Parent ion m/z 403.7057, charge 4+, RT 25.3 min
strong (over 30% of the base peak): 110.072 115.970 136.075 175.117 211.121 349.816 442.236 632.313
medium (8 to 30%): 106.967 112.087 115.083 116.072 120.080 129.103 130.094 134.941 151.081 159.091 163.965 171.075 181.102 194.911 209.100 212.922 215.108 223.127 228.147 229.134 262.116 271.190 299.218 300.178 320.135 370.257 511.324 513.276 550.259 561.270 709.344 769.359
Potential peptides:
1. ARVDAASTAHAEWAR, probability 0.99
Modified residues: none
Explained intensity: 47%
Cleavages seen: 7 of 14
Source protein: Argininosuccinate lyase (argH, O88101)
Residues: 458-472
Species: Corynebacterium glutamicum
Peak assignments: 175.117 -> y1; 561.270 -> y4; 632.313 -> y5; 769.359 -> y6; 550.259 -> y10²⁺; 228.147 -> b2; 442.236 -> b4; 513.276 -> b5; 229.134 -> y2-NH3; 211.121 -> b2-NH3; 299.218 -> a3; 209.100 -> int(AH); 110.072 -> Imm-H; 112.087 -> Imm-R-NH3; 159.091 -> Imm-W

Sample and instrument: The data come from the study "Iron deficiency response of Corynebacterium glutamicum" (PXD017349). Source species: Corynebacterium glutamicum ATCC 13032. Proteolytic enzyme: trypsin. Instrument = TripleTOF 6600.